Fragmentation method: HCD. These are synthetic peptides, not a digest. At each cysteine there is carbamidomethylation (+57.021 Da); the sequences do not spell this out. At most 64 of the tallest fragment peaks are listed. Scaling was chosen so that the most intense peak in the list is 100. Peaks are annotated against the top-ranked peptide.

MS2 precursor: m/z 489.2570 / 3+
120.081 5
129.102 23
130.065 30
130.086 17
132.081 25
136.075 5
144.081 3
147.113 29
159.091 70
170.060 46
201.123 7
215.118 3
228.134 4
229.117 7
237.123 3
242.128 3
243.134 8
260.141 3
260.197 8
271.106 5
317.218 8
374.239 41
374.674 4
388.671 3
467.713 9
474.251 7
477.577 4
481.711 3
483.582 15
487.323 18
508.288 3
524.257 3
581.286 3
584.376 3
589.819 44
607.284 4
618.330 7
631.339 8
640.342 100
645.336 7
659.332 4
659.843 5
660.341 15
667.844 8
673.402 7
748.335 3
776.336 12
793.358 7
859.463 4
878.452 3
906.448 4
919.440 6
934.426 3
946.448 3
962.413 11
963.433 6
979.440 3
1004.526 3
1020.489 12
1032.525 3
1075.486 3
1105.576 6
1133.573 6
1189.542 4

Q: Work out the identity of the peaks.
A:
- y_1, 147.11
- y_2, 260.20
- y_3, 317.22
- y_4, 374.24
- y_5, 487.32
- y_6, 673.40
- y_8, 859.46
- y_9++, 508.29
- y_10++, 589.82
- y_11++, 640.34
- b_6, 793.36
- b_7, 979.44
- y_1-H2O, 129.10
- y_1-NH3, 130.09
- y_11-H2O++, 631.34
- b_6-NH3, 776.34
- b_6-NH3++, 388.67
- b_7-NH3, 962.41
- b_7-NH3++, 481.71
- b_10-NH3, 1189.54
- a_2, 260.14
- p-NH3+++, 483.58
- internal-LGG, 228.13
- imm. Y, 136.08
- imm. W, 159.09

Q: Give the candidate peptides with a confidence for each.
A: WTYRGEWLGGLK (99%)

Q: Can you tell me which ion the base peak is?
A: The annotation at m/z 640.342 is y_11++, which stands for the last 11 residues (TYRGEWLGGLK), charge 2+.

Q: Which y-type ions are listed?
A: y1, y2, y3, y4, y5, y6, y8, y9, y10 and y11.